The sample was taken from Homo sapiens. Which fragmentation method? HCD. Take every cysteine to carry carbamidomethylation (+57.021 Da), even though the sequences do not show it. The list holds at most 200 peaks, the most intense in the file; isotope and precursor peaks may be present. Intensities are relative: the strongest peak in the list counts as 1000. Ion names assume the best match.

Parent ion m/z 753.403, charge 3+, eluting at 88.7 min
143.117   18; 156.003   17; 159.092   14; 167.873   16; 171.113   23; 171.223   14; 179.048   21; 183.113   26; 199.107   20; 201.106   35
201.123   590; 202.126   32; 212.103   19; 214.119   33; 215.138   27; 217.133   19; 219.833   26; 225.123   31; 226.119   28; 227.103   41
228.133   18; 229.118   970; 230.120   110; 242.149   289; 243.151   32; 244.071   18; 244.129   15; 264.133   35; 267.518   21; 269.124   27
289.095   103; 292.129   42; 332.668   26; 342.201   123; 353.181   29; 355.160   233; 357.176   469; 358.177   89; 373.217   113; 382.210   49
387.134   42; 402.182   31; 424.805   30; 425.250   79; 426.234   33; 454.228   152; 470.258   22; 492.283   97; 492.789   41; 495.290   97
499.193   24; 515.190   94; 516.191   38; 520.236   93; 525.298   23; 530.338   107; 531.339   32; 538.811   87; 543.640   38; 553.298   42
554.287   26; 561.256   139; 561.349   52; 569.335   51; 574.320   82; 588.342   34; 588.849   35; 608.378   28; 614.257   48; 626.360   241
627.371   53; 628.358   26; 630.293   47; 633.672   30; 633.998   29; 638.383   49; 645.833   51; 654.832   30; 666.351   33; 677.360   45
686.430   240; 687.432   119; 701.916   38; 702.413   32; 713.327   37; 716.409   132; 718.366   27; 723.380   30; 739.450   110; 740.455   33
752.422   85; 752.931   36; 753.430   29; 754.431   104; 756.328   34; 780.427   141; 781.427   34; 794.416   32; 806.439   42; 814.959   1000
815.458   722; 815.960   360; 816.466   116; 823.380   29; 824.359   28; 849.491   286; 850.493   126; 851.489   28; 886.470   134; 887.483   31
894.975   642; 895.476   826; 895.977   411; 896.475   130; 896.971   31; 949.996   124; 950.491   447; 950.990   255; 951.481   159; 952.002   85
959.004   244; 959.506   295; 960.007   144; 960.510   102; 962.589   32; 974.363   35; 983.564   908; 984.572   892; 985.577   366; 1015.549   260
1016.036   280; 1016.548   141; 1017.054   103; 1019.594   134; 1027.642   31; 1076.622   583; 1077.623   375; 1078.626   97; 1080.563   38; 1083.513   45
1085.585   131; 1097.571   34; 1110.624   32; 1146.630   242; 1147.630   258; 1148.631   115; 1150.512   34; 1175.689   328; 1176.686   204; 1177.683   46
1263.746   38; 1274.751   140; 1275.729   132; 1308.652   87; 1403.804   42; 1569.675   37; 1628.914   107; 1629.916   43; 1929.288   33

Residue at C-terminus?
Lysine, i.e. K.

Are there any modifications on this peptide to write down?
No modifications to list.

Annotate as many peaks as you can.
143.117 int(GI-CO)
171.113 int(GI)
199.107 int(PE-CO)
201.123 a2
202.126 a2 iso1
214.119 int(VGG)
227.103 int(PE)
228.133 int(QV)
229.118 b2
230.120 b2 iso1
242.149 int(IQ)
243.151 int(IQ) iso1
289.095 int(QC)
342.201 b3
355.160 int(PEQ)
357.176 int(EQV)
358.177 int(EQV) iso1
387.134 int(CPE)
402.182 int(IQC)
425.250 y7++
454.228 int(PEQV)
470.258 b4
515.190 int(QCPE)
516.191 int(QCPE) iso1
530.338 y4
531.339 y4 iso1
538.811 y10++
553.298 int(PEQVV)
588.342 y11++
588.849 y11++ iso1
630.293 b5
686.430 y6
687.432 y6 iso1
701.916 y13++
702.413 y13++ iso1
806.439 y15-NH3++
814.959 y15++
815.458 y15++ iso1
815.960 y15++ iso2
816.466 y15++ iso3
849.491 y7
850.493 y7 iso1
851.489 y7 iso2
886.470 y16-NH3++
894.975 y16++
895.476 y16++ iso1
895.977 y16++ iso2
896.475 y16++ iso3
949.996 y17-H2O++
950.491 y17-NH3++
950.990 y17-NH3++ iso1
959.004 y17++
959.506 y17++ iso1
960.007 y17++ iso2
960.510 y17++ iso3
962.589 y8
1015.549 y18++
1019.594 y9
1076.622 y10
1077.623 y10 iso1
1078.626 y10 iso2
1083.513 b9
1175.689 y11
1176.686 y11 iso1
1177.683 y11 iso2
1274.751 y12
1628.914 y15
1629.916 y15 iso1

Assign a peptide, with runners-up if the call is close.
VEIQCPEQVVGGIYGVLNRK
P(correct): 0.99
Other contenders: -